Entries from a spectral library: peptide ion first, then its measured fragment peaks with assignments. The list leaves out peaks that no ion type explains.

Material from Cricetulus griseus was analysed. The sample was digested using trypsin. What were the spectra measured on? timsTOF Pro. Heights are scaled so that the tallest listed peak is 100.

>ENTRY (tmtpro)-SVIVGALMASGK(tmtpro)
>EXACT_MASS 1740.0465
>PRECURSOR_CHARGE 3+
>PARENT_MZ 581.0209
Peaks
392.2450 <20> b1
451.3210 <10> y1
491.3130 <53> b2
576.4030 <13> a3
595.3700 <37> y3
604.3990 <100> b3
666.4100 <28> y4
703.4650 <38> b4
760.4880 <94> b5
797.4460 <8> y5
803.5240 <20> a6
831.5220 <52> b6
END
Confidence: 99%

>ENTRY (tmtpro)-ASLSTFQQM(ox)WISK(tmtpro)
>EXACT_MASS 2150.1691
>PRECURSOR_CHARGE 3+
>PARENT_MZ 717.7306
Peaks
120.0820 <100> immonium F
159.0920 <40> immonium W
376.2530 <15> b1
451.3200 <25> y1
463.2820 <7> b2
538.3510 <53> y2
576.3670 <12> b3
645.3860 <8> b4-H2O
651.4320 <24> y3
663.3940 <20> b4
746.4330 <35> b5-H2O
764.4450 <38> b5
837.5150 <13> y4
883.5150 <6> a6
893.5060 <9> b6-H2O
911.5180 <21> b6
1039.5720 <11> b7
END
Confidence: 99%

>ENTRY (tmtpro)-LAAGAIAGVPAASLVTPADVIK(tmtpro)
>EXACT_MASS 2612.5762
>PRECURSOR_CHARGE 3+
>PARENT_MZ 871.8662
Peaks
284.1260 <3> internal PAD
327.1670 <12> internal PAAS
440.2500 <9> internal PAASL
451.3180 <16> y1
489.3350 <4> b2
539.3140 <6> internal PAASLV
560.3740 <8> b3
564.4020 <26> y2
617.3900 <17> b4
663.4750 <7> y3
688.4290 <86> b5
773.5210 <4> a6
778.4930 <11> y4
801.5160 <32> b6
834.5120 <4> y14-NH3++
849.5360 <12> y5
929.5720 <100> b8
946.5910 <89> y6
1028.6479 <77> b9
1047.6360 <28> y7
END
Confidence: 99%

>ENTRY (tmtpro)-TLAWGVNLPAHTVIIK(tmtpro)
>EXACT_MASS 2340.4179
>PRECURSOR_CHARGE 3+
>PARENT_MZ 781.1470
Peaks
110.0710 <100> immonium H
111.0760 <8> immonium H 13C
159.0910 <45> immonium W
451.3160 <15> y1
507.8320 <9> y6++
519.3490 <19> b2
564.4040 <27> y2
590.3850 <22> b3
591.8720 <8> y8++
677.4880 <25> y3
776.4550 <11> b4
776.5530 <17> y4
783.4470 <18> b12++
823.9630 <5> b13-H2O++
833.4810 <49> b5
877.6000 <21> y5
889.5260 <6> b14++
932.5510 <25> b6
1046.5940 <28> b7
1067.6940 <5> y7-H2O
1085.6990 <8> y7
1159.6860 <19> b8
1164.7380 <11> y8-H2O
1409.8610 <7> y10
END
Confidence: 99%